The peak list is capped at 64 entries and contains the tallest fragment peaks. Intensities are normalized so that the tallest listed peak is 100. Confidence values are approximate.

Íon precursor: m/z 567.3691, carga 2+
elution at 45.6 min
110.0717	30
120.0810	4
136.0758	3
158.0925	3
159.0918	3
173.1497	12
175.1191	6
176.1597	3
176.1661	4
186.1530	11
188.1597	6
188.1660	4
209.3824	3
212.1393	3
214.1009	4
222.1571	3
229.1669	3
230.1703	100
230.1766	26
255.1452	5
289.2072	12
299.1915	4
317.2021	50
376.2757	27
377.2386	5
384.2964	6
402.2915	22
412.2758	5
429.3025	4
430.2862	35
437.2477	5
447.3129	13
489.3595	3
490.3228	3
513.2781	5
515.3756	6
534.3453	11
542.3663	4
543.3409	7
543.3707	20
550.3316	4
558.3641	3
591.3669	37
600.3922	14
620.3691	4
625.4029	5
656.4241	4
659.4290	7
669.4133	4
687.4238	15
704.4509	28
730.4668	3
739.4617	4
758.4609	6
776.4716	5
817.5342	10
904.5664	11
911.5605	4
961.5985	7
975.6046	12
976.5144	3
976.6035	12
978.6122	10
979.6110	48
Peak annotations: 376.2757 y1; 447.3129 y2; 534.3453 y3; 591.3669 y4; 704.4509 y5; 817.5342 y6; 317.2021 b1; 430.2862 b2; 543.3707 b3; 600.3922 b4; 687.4238 b5; 758.4609 b6; 429.3025 y2-18; 412.2758 b2-18; 669.4133 b5-18; 289.2072 a1; 402.2915 a2; 515.3756 a3; 659.4290 a5; 730.4668 a6; 558.3641 parent-18^2; 230.1703 tag ion
Shortlist:
  [+229.1629]-SIIGSAK[+229.1629] - 0.70

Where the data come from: In terms of species, the sample is from Homo sapiens. Experimental condition: run type: fraction series; material: cells; fraction: 7. Proteolysis was carried out with trypsin. Spectra from Q Exactive HF, fragmentation method HCD.